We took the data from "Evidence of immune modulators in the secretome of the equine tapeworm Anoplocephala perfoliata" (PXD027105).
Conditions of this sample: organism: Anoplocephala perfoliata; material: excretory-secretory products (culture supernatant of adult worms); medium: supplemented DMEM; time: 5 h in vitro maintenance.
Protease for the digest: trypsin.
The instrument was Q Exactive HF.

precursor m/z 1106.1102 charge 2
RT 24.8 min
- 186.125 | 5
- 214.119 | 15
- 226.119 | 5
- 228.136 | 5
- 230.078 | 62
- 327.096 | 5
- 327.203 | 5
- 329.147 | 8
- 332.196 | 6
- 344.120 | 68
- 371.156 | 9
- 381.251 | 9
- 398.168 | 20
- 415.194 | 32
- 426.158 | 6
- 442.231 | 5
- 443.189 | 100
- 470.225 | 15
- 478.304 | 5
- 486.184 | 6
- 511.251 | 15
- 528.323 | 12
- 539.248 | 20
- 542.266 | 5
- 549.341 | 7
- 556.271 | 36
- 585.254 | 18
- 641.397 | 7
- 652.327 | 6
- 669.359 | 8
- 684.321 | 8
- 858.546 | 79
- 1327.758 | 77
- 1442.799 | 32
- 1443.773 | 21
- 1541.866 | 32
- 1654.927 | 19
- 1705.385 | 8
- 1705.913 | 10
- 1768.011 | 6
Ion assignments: b2 at 230.078 | b3-H2O at 327.096 | NDV internal at 329.147 | LAF internal at 332.196 | PSDA internal at 371.156 | PVLA internal at 381.251 | b4-H2O at 426.158 | NDVI internal at 442.231 | PSDAV internal at 470.225 | y4 at 478.304 | b5-H2O at 539.248 | y5 at 549.341 | b6-H2O at 652.327 | y8 at 858.546 | y13 at 1327.758 | y14 at 1442.799 | y15 at 1541.866 | y16 at 1654.927 | y17 at 1768.011
Peptide: DNDVIIVDPSDAVPVLAFIAK
Confidence: 90%
Modifications: none
Cleavages seen: 9 of 20
Residues the ladder does not order: D1-N2, D3-V4, P9-V13, P14-L16, F18-K21